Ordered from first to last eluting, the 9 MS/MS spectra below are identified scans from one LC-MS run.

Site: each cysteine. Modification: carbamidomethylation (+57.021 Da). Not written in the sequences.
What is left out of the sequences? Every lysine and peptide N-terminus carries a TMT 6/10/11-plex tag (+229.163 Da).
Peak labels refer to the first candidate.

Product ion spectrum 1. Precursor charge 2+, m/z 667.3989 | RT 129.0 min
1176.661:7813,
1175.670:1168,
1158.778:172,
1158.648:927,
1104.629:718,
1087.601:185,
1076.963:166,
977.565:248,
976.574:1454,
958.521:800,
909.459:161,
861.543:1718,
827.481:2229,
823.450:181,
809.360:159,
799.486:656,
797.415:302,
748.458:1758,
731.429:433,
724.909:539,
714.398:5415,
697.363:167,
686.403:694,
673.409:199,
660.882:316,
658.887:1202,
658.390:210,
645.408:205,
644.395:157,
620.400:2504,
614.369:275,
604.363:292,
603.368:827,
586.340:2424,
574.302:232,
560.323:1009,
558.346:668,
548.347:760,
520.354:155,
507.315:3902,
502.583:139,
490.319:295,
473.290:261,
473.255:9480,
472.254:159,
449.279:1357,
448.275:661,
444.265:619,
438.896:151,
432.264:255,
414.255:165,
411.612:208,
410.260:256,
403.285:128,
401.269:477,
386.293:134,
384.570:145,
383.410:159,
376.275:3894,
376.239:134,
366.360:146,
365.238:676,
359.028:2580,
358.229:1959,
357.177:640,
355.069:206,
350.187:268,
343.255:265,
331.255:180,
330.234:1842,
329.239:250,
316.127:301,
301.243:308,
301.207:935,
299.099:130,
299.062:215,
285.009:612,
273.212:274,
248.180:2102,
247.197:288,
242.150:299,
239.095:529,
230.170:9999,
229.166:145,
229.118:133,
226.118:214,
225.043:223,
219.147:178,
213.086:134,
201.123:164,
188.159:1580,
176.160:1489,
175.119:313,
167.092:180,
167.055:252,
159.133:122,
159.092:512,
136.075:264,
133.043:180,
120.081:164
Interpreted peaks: 376.275 [y1+] | 507.315 [y2+] | 620.400 [y3+] | 748.458 [y4+] | 861.543 [y5+] | 976.574 [y6+] | 358.229 [b1+] | 473.255 [b2+] | 586.340 [b3+] | 714.398 [b4+] | 827.481 [b5+] | 958.521 [b6+] | 603.368 [y3-NH3+] | 731.429 [y4-NH3+] | 330.234 [a1+] | 558.346 [a3+] | 686.403 [a4+] | 799.486 [a5+] | 658.390 [precursor-H2O++] | 658.887 [precursor-NH3++] | 201.123 [internal DI-CO] | 229.118 [internal DI] | 242.150 [internal IQ] | 357.177 [internal DIQ] | 230.170 [intact tag]
Suggested sequence: QDIQIMK [very high, 99%]
Bond coverage: 6 of 6; Observed mass: 1332.783 Da

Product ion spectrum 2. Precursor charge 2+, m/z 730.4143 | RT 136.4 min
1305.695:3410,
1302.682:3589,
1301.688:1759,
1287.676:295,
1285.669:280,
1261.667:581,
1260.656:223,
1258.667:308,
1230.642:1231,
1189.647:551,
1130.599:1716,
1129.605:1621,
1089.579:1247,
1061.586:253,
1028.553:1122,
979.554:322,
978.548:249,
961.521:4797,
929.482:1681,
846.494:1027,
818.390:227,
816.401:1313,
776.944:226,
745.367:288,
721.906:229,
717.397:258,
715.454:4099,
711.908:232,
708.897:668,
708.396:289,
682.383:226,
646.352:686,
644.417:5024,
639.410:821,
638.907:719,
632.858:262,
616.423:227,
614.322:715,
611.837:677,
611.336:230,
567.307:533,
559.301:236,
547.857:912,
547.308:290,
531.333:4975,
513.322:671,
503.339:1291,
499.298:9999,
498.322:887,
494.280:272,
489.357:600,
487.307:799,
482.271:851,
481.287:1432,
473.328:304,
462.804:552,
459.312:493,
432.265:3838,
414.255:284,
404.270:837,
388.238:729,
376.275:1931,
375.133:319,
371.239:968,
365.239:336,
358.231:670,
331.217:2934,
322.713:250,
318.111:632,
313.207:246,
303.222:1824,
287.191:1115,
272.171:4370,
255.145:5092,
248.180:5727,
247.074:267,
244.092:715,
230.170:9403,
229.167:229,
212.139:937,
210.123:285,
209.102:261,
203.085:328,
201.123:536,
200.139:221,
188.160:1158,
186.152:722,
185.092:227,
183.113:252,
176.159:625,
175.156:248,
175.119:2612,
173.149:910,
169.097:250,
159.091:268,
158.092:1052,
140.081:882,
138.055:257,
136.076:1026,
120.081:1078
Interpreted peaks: 175.119 [y1+] | 272.171 [y2+] | 371.239 [y3+] | 499.298 [y4+] | 614.322 [y5+] | 745.367 [y6+] | 816.401 [y7+] | 929.482 [y8+] | 1028.553 [y9+] | 1129.605 [y10+] | 331.217 [b1+] | 432.265 [b2+] | 531.333 [b3+] | 644.417 [b4+] | 715.454 [b5+] | 846.494 [b6+] | 961.521 [b7+] | 1089.579 [b8+] | 158.092 [y1-NH3+] | 255.145 [y2-NH3+] | 481.287 [y4-H2O+] | 482.271 [y4-NH3+] | 414.255 [b2-H2O+] | 513.322 [b3-H2O+] | 303.222 [a1+] | 404.270 [a2+] | 503.339 [a3+] | 616.423 [a4+] | 1061.586 [a8+] | 183.113 [internal TV-H2O] | 201.123 [internal TV] | 203.085 [internal AM] | 244.092 [internal DQ] | 247.074 [internal MD] | 318.111 [internal AMD] | 375.133 [internal MDQ] | 230.170 [intact tag] | 1130.599 [y10+ 13C]
Suggested sequence: TTVLAMDQVPR [high, 90%]
Bond coverage: 10 of 10; Observed mass: 1458.814 Da

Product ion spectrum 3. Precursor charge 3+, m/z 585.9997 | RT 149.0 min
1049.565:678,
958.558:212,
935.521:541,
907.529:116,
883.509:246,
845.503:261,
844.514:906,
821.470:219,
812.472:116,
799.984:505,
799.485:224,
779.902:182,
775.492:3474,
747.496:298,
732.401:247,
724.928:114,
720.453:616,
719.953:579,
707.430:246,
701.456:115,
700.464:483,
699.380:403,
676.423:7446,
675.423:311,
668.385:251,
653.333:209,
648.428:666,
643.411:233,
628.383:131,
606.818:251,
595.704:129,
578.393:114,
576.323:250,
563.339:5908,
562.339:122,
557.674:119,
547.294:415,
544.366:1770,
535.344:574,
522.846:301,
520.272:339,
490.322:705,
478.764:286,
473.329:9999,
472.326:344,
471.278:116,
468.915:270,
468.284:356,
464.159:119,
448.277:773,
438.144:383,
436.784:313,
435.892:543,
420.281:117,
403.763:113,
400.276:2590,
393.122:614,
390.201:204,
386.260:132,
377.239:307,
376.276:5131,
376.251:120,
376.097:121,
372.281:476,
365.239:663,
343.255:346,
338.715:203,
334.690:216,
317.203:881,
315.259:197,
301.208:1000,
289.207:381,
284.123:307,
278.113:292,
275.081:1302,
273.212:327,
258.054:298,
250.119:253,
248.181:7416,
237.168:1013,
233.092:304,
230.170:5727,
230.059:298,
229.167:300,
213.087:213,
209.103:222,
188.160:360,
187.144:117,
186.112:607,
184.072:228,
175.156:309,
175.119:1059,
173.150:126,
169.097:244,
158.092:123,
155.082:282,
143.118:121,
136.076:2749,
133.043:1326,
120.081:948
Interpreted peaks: 376.276 [y1+] | 473.329 [y2+] | 237.168 [y2++] | 544.366 [y3+] | 707.430 [y4+] | 821.470 [y5+] | 301.208 [b1+] | 400.276 [b2+] | 563.339 [b3+] | 676.423 [b4+] | 775.492 [b5+] | 935.521 [b6+] | 1049.565 [b7+] | 273.212 [a1+] | 372.281 [a2+] | 535.344 [a3+] | 648.428 [a4+] | 747.496 [a5+] | 907.529 [a6+] | 169.097 [internal AP] | 250.119 [internal NY-CO] | 275.081 [internal CN] | 278.113 [internal NY] | 438.144 [internal CNY] | 133.043 [Imm-C(cam)] | 136.076 [Imm-Y] | 230.170 [intact tag]
Suggested sequence: AVYLVCNYAPK [very high, 99%]
Bond coverage: 10 of 10; Observed mass: 1754.977 Da

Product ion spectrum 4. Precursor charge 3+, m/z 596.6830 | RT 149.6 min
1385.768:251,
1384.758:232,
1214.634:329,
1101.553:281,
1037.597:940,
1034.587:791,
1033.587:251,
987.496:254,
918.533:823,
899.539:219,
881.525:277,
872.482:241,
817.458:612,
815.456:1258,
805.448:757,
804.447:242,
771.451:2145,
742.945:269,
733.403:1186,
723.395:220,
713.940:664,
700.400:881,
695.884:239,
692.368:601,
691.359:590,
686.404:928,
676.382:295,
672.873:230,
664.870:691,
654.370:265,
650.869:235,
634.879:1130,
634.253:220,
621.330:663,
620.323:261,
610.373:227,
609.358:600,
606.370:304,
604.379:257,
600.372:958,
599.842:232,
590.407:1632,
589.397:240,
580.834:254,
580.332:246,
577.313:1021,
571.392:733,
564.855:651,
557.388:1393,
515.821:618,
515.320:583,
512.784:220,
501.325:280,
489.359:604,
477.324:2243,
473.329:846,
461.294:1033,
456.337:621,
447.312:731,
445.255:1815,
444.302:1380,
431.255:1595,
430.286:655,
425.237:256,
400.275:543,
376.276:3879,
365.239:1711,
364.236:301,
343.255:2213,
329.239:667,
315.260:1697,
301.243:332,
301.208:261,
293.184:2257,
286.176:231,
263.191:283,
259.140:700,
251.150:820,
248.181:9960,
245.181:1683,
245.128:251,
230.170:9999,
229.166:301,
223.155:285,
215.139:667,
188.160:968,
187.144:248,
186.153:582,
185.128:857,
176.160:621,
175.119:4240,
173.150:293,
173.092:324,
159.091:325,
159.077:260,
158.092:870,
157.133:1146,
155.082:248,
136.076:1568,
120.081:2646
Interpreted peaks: 175.119 [y1+] | 577.313 [y5+] | 676.382 [y6+] | 733.403 [y7+] | 445.255 [y8++] | 672.873 [y12++] | 723.395 [y13++] | 343.255 [b1+] | 444.302 [b2+] | 557.388 [b3+] | 899.539 [b6+] | 606.370 [b9++] | 634.879 [b10++] | 700.400 [b11++] | 158.092 [y1-NH3+] | 259.140 [y2-NH3+] | 872.482 [y8-NH3+] | 987.496 [y9-NH3+] | 1101.553 [y10-NH3+] | 1214.634 [y11-NH3+] | 881.525 [b6-H2O+] | 315.260 [a1+] | 230.170 [intact tag]
Suggested sequence: LTILNDRGVGMLTR [very high, 99%]
Bond coverage: 10 of 13; Observed mass: 1787.027 Da

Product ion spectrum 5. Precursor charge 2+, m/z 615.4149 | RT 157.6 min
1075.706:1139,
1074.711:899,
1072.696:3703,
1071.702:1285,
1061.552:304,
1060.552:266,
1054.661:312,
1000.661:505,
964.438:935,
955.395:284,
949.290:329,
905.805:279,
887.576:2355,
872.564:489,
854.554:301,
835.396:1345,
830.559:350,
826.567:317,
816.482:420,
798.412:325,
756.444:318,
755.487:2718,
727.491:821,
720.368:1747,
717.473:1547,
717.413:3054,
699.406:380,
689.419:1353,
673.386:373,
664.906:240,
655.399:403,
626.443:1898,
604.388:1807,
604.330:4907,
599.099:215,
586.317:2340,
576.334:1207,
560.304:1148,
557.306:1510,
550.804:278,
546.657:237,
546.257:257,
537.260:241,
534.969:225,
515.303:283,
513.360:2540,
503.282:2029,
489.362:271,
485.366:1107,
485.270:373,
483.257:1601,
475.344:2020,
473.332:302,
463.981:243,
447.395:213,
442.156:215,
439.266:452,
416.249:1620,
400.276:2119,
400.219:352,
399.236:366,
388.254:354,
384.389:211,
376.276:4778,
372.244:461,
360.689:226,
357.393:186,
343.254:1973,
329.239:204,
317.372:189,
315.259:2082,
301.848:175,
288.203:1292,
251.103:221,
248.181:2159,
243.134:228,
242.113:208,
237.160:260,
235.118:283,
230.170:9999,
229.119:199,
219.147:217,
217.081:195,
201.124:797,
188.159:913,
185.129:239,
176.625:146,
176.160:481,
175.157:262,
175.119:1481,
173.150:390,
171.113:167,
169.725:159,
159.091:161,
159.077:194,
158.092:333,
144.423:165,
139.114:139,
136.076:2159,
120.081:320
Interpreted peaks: 376.276 [y1+] | 475.344 [y2+] | 604.388 [y3+] | 717.473 [y4+] | 830.559 [y5+] | 887.576 [y6+] | 343.254 [b1+] | 400.276 [b2+] | 513.360 [b3+] | 626.443 [b4+] | 755.487 [b5+] | 854.554 [b6+] | 315.259 [a1+] | 485.366 [a3+] | 727.491 [a5+] | 230.170 [intact tag]
Suggested sequence: LGLLEVK [very high, 99%]
Bond coverage: 6 of 6; Observed mass: 1228.815 Da

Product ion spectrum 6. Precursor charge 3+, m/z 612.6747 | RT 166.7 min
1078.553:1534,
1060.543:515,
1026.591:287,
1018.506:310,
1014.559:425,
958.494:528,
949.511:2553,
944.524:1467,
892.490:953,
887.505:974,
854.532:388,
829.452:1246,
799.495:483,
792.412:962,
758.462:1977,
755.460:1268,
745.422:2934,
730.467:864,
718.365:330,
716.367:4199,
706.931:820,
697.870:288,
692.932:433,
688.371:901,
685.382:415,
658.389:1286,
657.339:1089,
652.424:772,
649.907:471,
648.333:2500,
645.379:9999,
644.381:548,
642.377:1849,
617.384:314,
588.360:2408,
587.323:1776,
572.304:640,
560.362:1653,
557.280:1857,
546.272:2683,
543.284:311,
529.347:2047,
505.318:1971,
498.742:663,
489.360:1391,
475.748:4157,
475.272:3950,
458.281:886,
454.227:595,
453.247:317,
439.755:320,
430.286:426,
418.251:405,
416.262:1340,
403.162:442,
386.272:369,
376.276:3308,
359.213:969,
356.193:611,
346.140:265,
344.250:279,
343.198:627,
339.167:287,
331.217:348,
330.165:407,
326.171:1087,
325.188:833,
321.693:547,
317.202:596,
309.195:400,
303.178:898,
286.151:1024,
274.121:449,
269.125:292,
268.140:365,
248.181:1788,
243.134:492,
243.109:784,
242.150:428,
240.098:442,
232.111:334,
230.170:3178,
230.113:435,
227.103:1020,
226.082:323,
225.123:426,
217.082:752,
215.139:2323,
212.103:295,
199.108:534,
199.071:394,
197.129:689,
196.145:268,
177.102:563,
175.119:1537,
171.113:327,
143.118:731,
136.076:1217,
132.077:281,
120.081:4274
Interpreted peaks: 175.119 [y1+] | 303.178 [y2+] | 416.262 [y3+] | 529.347 [y4+] | 658.389 [y5+] | 745.422 [y6+] | 892.490 [y7+] | 949.511 [y8+] | 1078.553 [y9+] | 317.202 [b1+] | 418.251 [b2+] | 475.272 [b3+] | 588.360 [b4+] | 645.379 [b5+] | 758.462 [b6+] | 887.505 [b7+] | 944.524 [b8+] | 286.151 [y2-NH3+] | 1060.543 [y9-H2O+] | 587.323 [y10-H2O++] | 560.362 [a4+] | 617.384 [a5+] | 730.467 [a6+] | 330.165 [internal SEL] | 120.081 [Imm-F] | 230.170 [intact tag]
Suggested sequence: STGIGIEGFSELIQR [very high, 99%]
Bond coverage: 14 of 14; Observed mass: 1835.002 Da

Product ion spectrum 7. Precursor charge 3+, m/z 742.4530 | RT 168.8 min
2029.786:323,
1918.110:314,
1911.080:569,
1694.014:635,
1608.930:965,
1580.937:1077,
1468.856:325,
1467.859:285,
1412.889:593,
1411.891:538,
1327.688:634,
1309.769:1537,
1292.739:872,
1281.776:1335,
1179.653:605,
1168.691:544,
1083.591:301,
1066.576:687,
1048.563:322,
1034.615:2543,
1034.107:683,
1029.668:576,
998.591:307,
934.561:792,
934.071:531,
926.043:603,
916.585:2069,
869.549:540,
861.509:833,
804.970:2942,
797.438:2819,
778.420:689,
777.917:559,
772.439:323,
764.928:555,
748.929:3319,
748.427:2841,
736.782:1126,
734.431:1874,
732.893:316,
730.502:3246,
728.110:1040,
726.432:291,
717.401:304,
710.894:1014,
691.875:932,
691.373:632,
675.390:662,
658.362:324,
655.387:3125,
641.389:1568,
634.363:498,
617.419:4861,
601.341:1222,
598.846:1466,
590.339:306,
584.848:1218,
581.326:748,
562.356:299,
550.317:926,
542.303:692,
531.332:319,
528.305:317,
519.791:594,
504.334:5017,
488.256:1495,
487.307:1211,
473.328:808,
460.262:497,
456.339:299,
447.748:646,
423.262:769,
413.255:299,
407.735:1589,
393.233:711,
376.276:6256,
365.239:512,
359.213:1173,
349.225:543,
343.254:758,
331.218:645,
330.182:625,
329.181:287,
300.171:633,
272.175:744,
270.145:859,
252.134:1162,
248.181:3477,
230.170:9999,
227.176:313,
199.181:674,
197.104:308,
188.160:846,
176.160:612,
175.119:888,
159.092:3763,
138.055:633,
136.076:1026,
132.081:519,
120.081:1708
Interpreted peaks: 376.276 [y1+] | 504.334 [y2+] | 617.419 [y3+] | 730.502 [y4+] | 916.585 [y5+] | 1029.668 [y6+] | 1411.891 [y10+] | 869.549 [y13++] | 934.071 [y14++] | 359.213 [b1+] | 488.256 [b2+] | 601.341 [b3+] | 658.362 [b4+] | 407.735 [b5++] | 1083.591 [b8+] | 542.303 [b8++] | 598.846 [b9++] | 1309.769 [b10+] | 655.387 [b10++] | 748.427 [b11++] | 1608.930 [b12+] | 804.970 [b12++] | 861.509 [b13++] | 487.307 [y2-NH3+] | 797.438 [b5-NH3+] | 447.748 [b6-NH3++] | 1066.576 [b8-NH3+] | 1179.653 [b9-NH3+] | 1292.739 [b10-NH3+] | 331.218 [a1+] | 460.262 [a2+] | 1281.776 [a10+] | 1580.937 [a12+] | 736.782 [precursor-NH3+++] | 199.181 [internal LL-CO] | 227.176 [internal LL] | 252.134 [internal PAT-H2O] | 270.145 [internal PAT] | 272.175 [internal LW-CO] | 300.171 [internal LW] | 413.255 [internal LLW] | 159.092 [Imm-W] | 230.170 [intact tag] | 748.929 [b11++ 13C] | 1412.889 [y10+ 13C]
Suggested sequence: EELGRPATLLWLIQK [very high, 99%]
Bond coverage: 12 of 14; Observed mass: 2224.337 Da

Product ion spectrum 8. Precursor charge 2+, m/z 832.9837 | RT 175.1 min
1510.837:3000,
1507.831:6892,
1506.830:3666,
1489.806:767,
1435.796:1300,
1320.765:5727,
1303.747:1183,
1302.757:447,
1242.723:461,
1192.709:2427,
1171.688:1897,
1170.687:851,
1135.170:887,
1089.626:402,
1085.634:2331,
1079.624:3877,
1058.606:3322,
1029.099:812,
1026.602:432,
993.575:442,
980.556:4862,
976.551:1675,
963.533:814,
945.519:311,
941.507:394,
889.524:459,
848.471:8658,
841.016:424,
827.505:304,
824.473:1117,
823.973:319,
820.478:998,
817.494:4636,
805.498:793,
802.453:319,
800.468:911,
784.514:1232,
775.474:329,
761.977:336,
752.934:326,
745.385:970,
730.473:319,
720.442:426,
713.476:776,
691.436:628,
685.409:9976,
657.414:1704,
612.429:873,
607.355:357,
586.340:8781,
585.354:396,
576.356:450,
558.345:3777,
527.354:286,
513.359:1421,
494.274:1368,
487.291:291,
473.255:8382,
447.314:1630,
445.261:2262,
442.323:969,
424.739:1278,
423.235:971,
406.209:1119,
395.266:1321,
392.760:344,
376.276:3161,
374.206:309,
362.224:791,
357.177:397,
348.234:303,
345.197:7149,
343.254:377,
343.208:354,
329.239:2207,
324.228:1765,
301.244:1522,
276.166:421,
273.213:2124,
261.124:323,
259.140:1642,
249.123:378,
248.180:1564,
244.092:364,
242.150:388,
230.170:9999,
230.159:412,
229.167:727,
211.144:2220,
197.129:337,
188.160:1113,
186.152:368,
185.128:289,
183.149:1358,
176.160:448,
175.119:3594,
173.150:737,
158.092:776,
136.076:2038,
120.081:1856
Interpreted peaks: 175.119 [y1+] | 276.166 [y2+] | 423.235 [y3+] | 494.274 [y4+] | 607.355 [y5+] | 720.442 [y6+] | 817.494 [y7+] | 980.556 [y8+] | 1079.624 [y9+] | 1192.709 [y10+] | 1320.765 [y11+] | 345.197 [b1+] | 473.255 [b2+] | 586.340 [b3+] | 685.409 [b4+] | 848.471 [b5+] | 945.519 [b6+] | 1058.606 [b7+] | 1171.688 [b8+] | 1242.723 [b9+] | 158.092 [y1-NH3+] | 259.140 [y2-NH3+] | 406.209 [y3-NH3+] | 800.468 [y7-NH3+] | 963.533 [y8-NH3+] | 1302.757 [y11-H2O+] | 1303.747 [y11-NH3+] | 445.261 [a2+] | 558.345 [a3+] | 657.414 [a4+] | 820.478 [a5+] | 823.973 [precursor-H2O++] | 824.473 [precursor-NH3++] | 183.149 [internal PL-CO] | 185.128 [internal LA] | 211.144 [internal PL] | 242.150 [internal QL] | 249.123 [internal FT] | 261.124 [internal YP] | 324.228 [internal PLL] | 374.206 [internal YPL] | 395.266 [internal PLLA] | 487.291 [internal YPLL] | 120.081 [Imm-F] | 136.076 [Imm-Y] | 230.170 [intact tag]
Suggested sequence: DQLVYPLLAFTR [very high, 99%]
Bond coverage: 11 of 11; Observed mass: 1663.953 Da

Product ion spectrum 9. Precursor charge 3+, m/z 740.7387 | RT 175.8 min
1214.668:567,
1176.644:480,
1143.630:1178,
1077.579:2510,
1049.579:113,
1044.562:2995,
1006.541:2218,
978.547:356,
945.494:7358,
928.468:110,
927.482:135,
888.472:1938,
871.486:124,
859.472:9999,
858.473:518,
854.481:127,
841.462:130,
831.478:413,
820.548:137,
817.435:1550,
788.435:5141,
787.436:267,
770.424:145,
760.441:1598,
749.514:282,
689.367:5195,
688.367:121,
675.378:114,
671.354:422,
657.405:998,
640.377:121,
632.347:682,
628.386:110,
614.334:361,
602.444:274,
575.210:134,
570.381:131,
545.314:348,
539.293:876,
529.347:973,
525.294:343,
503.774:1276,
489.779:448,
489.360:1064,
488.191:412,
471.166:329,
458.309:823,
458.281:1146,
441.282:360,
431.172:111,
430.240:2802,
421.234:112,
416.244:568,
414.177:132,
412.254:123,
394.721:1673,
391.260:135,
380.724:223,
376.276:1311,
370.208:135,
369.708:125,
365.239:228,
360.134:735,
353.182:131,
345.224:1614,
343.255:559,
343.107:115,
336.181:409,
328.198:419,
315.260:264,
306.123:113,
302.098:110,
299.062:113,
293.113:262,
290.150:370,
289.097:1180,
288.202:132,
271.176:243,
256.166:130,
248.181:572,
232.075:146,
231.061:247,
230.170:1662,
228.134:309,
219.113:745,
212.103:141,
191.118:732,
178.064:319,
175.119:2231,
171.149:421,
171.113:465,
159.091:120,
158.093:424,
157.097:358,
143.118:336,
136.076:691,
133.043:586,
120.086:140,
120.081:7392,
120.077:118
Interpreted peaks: 175.119 [y1+] | 288.202 [y2+] | 345.224 [y3+] | 458.309 [y4+] | 529.347 [y5+] | 657.405 [y6+] | 817.435 [y7+] | 888.472 [y8+] | 945.494 [y9+] | 1044.562 [y10+] | 1143.630 [y11+] | 1214.668 [y12+] | 343.255 [b1+] | 458.281 [b2+] | 545.314 [b3+] | 632.347 [b4+] | 689.367 [b5+] | 788.435 [b6+] | 859.472 [b7+] | 1006.541 [b8+] | 1077.579 [b9+] | 1176.644 [b10+] | 158.093 [y1-NH3+] | 271.176 [y2-NH3+] | 328.198 [y3-NH3+] | 441.282 [y4-NH3+] | 640.377 [y6-NH3+] | 928.468 [y9-NH3+] | 614.334 [b4-H2O+] | 671.354 [b5-H2O+] | 770.424 [b6-H2O+] | 841.462 [b7-H2O+] | 315.260 [a1+] | 760.441 [a6+] | 831.478 [a7+] | 978.547 [a8+] | 1049.579 [a9+] | 143.118 [internal VA-CO] | 157.097 [internal GV] | 171.113 [internal VA] | 191.118 [internal AF-CO] | 219.113 [internal AF] | 228.134 [internal GVA] | 232.075 [internal AC] | 256.166 [internal VVG] | 289.097 [internal CQ] | 290.150 [internal AFA] | 360.134 [internal ACQ] | 370.208 [internal QALG] | 431.172 [internal ACQA] | 120.081 [Imm-F] | 133.043 [Imm-C(cam)] | 230.170 [intact tag]
Suggested sequence: LDSSGVAFAVVGACQALGLR [very high, 99%]
Bond coverage: 19 of 19; Observed mass: 2219.194 Da

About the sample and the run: Derived from Homo sapiens. Sample conditions: material: lung tissue; clinical group: never-smoker lung adenocarcinoma without EGFR or ALK alteration; extract: tryptic peptides, high-pH reversed-phase fraction, global proteome; fraction: 23. Digestion protease: trypsin. Measured on Q Exactive (HCD).